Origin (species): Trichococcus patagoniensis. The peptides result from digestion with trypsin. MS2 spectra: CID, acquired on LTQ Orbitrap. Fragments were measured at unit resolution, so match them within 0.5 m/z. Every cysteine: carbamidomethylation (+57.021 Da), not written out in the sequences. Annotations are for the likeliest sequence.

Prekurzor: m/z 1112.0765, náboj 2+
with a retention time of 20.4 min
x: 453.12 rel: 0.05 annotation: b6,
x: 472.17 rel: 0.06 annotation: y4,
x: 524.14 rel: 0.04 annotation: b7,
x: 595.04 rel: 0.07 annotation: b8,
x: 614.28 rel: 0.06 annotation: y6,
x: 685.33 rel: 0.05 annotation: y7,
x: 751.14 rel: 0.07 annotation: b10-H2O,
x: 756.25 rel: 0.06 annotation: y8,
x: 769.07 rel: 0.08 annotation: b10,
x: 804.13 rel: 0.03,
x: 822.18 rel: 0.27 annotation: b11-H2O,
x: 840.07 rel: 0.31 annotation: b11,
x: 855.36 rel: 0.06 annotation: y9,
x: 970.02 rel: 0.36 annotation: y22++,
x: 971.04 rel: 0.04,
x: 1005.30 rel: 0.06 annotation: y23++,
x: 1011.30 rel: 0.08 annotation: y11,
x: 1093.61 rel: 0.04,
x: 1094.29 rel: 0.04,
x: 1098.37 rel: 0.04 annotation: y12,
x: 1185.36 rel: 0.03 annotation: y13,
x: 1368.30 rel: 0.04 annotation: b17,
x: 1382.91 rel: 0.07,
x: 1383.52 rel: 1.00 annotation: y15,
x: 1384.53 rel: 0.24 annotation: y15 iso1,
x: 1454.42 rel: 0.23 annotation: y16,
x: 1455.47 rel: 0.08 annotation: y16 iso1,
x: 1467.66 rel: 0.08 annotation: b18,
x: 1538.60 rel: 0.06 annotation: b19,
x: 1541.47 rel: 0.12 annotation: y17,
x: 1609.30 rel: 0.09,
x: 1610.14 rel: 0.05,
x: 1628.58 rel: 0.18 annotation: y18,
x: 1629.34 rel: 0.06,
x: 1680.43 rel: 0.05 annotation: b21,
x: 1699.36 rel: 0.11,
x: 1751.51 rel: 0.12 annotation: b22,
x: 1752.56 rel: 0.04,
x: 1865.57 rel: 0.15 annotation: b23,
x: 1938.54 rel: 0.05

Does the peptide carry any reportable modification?
Nope.

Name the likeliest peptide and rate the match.
AAAAPAAASSAPTSSGVVAAAANPNK (99%)

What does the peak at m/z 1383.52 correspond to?
It is y15 at m/z 1383.52: the last 15 residues (PTSSGVVAAAANPNK), charge 1+.

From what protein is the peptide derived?
Dihydrolipoamide acetyltransferase component of pyruvate dehydrogenase complex (C8U37_101219, A0A2T5IRD0), residues 199 to 224.

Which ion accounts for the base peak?
m/z: 1383.52 | Ion: y15 | Description: the last 15 residues (PTSSGVVAAAANPNK), charge 1+

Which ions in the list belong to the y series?
y4, y6, y7, y8, y9, y11, y12, y13, y15, y16, y17, y18, y22 and y23.